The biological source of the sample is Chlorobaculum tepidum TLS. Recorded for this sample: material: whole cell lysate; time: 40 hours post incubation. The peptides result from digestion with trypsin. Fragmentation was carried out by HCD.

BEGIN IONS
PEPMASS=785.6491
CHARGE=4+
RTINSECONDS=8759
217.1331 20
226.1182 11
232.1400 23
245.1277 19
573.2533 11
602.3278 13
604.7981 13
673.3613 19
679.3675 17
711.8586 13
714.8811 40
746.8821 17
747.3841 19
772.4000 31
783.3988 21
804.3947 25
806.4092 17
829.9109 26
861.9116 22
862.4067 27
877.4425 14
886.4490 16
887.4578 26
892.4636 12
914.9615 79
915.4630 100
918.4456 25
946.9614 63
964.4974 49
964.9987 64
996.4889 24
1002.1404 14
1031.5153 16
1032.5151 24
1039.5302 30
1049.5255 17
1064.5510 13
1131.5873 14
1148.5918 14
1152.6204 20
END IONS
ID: LKDGTYQAATVVGLDDATLFGRPEM[Oxidation]LEGR
Est. probability: 90%
Not ruled out: nothing close
Chemical formula: C136H219N37O46S; Monoisotopic mass: 3138.5656 Da; Precursor mass error: +0.6 ppm; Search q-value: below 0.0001
Peak labels: y2 (232.1400) | y13-CH4SO++ (714.8811) | y13++ (746.8821) | y13++ M+1 (747.3841) | y14-CH4SO++ (772.4000) | y7-CH4SO (783.3988) | y14++ (804.3947) | b7 (806.4092) | y15-CH4SO++ (829.9109) | y15++ (861.9116) | y15++ M+1 (862.4067) | b8 (877.4425) | y16-CH4SO++ (886.4490) | y17-CH4SO++ (914.9615) | y17-CH4SO++ M+1 (915.4630) | y16++ (918.4456) | y17++ (946.9614) | y18-CH4SO++ (964.4974) | y18-CH4SO++ M+1 (964.9987) | y18++ (996.4889) | b10-H2O (1031.5153) | b10 (1049.5255) | b11 (1148.5918)